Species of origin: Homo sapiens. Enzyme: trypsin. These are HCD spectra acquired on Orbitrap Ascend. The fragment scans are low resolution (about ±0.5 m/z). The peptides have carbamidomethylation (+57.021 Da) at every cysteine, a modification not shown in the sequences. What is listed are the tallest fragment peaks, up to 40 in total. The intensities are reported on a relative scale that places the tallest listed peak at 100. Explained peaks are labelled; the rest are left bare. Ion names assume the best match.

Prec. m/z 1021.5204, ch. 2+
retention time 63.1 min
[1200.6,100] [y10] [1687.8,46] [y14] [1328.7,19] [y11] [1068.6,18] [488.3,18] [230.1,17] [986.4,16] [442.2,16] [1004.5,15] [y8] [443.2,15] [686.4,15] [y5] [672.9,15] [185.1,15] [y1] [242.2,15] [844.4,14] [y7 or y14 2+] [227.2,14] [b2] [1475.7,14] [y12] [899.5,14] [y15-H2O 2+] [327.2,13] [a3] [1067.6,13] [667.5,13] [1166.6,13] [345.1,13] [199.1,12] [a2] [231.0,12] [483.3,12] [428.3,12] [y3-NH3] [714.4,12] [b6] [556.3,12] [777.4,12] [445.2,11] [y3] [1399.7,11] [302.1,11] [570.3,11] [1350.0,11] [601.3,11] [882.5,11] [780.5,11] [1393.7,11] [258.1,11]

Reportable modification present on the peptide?
Yes; a heavy SILAC label on R17.

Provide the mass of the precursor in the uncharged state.
Using (m/z − 1.00728) × 2, the mass is 2041.026 Da.

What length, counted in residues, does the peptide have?
17 residues.

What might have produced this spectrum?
{"LLQPDFQPVCASQLYPR(+10.01)": "99%"}

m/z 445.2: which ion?
That peak, m/z 445.2, is y3: the last 3 residues (YPR), charge 1+.

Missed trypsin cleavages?
No, none.

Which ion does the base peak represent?
For m/z 1200.6, the assignment is y10: the last 10 residues (PVCASQLYPR), charge 1+.